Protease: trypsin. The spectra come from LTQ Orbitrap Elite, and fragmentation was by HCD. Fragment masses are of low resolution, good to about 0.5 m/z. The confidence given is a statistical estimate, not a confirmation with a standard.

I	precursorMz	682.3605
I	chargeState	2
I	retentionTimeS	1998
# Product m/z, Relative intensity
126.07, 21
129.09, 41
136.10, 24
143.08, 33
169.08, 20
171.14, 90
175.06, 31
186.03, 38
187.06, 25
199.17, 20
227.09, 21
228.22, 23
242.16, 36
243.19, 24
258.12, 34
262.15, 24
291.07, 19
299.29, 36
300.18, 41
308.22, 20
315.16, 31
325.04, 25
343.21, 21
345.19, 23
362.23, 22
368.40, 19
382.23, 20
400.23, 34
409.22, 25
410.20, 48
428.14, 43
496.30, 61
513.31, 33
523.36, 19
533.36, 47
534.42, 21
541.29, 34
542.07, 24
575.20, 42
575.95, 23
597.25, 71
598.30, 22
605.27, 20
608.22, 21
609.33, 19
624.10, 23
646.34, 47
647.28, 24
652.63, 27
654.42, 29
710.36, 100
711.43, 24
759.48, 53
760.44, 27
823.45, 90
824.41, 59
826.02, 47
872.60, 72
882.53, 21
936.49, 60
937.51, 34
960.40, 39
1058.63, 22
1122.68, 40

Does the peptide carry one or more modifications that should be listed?
Yes. Modification list: oxidation on M11.

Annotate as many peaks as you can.
129.09 is y1-H2O, 143.08 is a2, 171.14 is b2, 242.16 is b3, 262.15 is y2, 299.29 is b4, 400.23 is a5, 409.22 is y3, 410.20 is b5-H2O, 428.14 is b5, 496.30 is y4, 523.36 is b6-H2O, 533.36 is y9++, 541.29 is b6, 597.25 is y5, 598.30 is y5 iso1, 654.42 is b7, 710.36 is y6, 711.43 is y6 iso1, 823.45 is y7, 824.41 is y7 iso1, 936.49 is y8, 937.51 is y8 iso1, 1122.68 is y10

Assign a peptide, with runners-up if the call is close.
LGAGEILLTSM(+15.99)DK - almost certain